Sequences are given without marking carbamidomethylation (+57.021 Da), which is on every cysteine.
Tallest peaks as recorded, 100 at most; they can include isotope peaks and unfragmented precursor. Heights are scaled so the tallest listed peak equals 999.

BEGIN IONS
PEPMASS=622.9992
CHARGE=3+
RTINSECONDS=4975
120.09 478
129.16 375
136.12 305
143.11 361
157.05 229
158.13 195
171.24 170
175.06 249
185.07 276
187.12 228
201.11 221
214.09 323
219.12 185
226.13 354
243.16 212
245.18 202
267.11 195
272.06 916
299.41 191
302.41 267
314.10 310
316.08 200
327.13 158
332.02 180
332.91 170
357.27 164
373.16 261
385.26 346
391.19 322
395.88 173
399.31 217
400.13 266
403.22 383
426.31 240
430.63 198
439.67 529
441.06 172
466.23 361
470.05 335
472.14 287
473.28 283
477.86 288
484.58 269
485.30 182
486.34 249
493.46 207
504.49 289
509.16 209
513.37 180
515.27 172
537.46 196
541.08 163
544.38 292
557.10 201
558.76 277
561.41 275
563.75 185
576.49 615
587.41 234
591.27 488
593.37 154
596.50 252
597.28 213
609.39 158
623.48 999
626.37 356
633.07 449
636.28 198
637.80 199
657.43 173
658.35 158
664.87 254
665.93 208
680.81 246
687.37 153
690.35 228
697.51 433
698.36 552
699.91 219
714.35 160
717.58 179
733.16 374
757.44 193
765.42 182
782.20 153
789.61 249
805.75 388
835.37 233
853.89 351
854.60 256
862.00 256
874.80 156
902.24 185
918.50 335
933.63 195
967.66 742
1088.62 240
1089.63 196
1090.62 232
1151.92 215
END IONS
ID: GDVLSMLALNGVALNSHR [0.99]
Theoretical neutral mass: 1865.9782 Da | Backbone bonds with an ion: 12 of 17 | Protein: Putative transcriptional regulator, TetR family (KEC54_21235, A0A1P8QQF8) | Protein positions: 135-152 | Precursor neutral mass: 1865.976 Da | Residues the ladder does not order: G1-V3, N10-V12, S16-H17
Annotated peaks: b3 = 272.06, y9 = 967.66, y11++ = 576.49, y13++ or b7-H2O = 698.36, y12++ = 633.07, y6 = 697.51, y13+++ = 466.23, y5 = 626.37, b4 = 385.26, b5 = 472.14, y9++ = 484.58, y1 = 175.06, y3 = 399.31, y4 = 513.37, y10++ = 541.08, y5-NH3 = 609.39

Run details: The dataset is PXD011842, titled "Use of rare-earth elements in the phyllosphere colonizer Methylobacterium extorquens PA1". Organism of origin: Methylorubrum extorquens PA1. Experimental condition: strain: PA1; material: bacterial cells. Digestion: trypsin. Instrument = Orbitrap Fusion; fragmentation = HCD. Expect fragment mass errors of up to 0.5 m/z.